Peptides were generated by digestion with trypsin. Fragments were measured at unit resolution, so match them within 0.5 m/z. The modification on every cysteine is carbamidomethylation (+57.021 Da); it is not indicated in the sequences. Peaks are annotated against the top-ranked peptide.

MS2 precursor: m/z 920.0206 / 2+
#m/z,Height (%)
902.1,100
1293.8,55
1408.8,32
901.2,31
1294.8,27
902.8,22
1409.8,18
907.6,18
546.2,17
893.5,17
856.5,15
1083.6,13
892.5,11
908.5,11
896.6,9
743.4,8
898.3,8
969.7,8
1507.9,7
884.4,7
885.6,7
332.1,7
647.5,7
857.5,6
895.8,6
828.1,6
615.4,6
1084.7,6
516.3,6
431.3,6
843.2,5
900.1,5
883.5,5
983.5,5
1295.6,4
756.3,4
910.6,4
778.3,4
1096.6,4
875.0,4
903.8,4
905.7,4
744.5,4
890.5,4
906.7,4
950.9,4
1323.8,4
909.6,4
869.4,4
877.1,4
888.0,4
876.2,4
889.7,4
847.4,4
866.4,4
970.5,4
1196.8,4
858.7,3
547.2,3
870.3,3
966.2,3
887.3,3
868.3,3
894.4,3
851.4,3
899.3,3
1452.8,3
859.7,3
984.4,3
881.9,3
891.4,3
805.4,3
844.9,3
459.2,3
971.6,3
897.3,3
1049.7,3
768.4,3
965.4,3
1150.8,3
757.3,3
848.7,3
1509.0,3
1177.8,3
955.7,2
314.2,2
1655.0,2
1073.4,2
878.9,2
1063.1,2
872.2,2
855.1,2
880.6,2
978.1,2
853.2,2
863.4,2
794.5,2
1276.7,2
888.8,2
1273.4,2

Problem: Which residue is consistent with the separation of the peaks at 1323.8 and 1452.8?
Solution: The gap equals 129.0 and corresponds to glutamate (E), which has a residue mass of 129.0.

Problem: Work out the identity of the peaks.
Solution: b_3-H2O (314.2); b_3 (332.1); b_4 (431.3); y_4 (516.3); b_5 (546.2); b_5 iso1 (547.2); y_6 (743.4); y_6 iso1 (744.5); b_7 (756.3); b_7 iso1 (757.3); y_7 (856.5); y_7 iso1 (857.5); y_8 (969.7); y_8 iso1 (970.5); b_9 (983.5); b_9 iso1 (984.4); y_9 (1083.6); y_9 iso1 (1084.7); b_10 (1096.6); y_10 (1196.8); y_11-NH3 (1276.7); y_11 (1293.8); y_11 iso1 (1294.8); b_12 (1323.8); y_12 (1408.8); y_12 iso1 (1409.8); b_13 (1452.8); y_13 (1507.9); y_13 iso1 (1509.0); y_14 (1655.0)

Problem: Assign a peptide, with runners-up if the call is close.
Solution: SPFVDPINILQVEVLR
Confidence: 0.99

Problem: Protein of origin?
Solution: Phosphoenolpyruvate carboxylase 2 (Ppc2, Q6R2V6), residues 1176 to 1191 (not unique: other genes encoding it, 1).

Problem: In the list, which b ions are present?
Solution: b3, b4, b5, b7, b9, b10, b12 and b13.

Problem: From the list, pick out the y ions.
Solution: y4, y6, y7, y8, y9, y10, y11, y12, y13 and y14.